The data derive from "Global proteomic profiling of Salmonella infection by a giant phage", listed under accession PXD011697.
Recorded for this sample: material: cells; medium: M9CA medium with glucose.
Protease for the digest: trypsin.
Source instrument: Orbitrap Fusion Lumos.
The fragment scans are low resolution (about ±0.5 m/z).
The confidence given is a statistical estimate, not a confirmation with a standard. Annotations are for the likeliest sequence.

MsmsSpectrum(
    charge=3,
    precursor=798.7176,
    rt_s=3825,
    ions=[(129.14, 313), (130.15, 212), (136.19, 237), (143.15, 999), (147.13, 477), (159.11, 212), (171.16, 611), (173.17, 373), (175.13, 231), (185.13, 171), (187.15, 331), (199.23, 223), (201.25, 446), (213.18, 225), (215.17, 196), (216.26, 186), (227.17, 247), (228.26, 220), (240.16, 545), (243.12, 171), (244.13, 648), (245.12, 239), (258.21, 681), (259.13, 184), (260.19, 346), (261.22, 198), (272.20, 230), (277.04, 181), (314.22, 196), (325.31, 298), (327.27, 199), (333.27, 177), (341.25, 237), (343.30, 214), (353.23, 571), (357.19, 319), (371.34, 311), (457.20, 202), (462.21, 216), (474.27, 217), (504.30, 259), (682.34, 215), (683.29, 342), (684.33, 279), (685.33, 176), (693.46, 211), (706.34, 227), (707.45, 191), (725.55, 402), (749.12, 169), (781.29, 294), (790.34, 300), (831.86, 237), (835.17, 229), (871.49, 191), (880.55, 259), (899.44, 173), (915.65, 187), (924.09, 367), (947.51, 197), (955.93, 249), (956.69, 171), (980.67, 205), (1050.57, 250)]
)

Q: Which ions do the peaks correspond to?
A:
mz,ion
147.13,y1 +K
260.19,y2 +L
504.30,y4 +DE
706.34,y6 +SD
947.51,y8 +KL
474.27,y8^2+
725.55,y12^2+
790.34,y13^2+ +E
955.93,y16^2+ +NAM(ox)
171.16,b2 +AV
258.21,b3 +S
371.34,b4 +L
129.14,y1-H2O
240.16,b3-H2O
353.23,b4-H2O
143.15,a2
343.30,a4

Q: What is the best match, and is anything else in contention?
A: AVSLINAM(ox)EPEM(ox)EKLSDDELK (confident, 99%)

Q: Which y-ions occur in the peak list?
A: y1, y2, y4, y6, y8, y12, y13 and y16.

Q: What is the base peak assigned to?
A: m/z 143.15 is a2: the first 2 residues (AV), charge 1+, minus CO.